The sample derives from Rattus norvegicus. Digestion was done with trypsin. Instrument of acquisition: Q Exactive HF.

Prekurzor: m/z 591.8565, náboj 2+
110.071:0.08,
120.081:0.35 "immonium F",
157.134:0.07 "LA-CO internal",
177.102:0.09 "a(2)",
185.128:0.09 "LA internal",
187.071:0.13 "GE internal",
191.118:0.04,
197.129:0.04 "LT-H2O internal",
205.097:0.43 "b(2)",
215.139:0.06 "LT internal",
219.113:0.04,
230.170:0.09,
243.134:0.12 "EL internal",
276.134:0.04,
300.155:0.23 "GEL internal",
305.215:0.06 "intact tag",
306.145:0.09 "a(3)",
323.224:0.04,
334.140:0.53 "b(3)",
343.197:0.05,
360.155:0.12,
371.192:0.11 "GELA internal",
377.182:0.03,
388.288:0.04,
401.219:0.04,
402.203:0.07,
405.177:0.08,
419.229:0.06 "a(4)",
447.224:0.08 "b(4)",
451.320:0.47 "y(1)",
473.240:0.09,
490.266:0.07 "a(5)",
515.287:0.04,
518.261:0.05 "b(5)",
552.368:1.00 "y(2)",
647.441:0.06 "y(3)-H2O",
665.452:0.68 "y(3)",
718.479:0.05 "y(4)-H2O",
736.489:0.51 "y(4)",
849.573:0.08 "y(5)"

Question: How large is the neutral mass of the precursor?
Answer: The value is 1181.698 Da, the product of (m/z − 1.00728) and 2.

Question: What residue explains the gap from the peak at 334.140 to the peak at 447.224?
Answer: Observed difference: 113.084. Matching residue: leucine or isoleucine (L/I). Residue mass: 113.084.

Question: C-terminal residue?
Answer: Lysine [K].

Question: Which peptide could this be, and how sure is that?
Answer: FGELALTK[TMTpro]
P(correct): 0.99
Next best: none

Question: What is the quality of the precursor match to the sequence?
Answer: The m/z calculates to 591.8563, so the error is +0.3 ppm.

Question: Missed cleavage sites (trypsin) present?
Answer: Missed cleavages: none.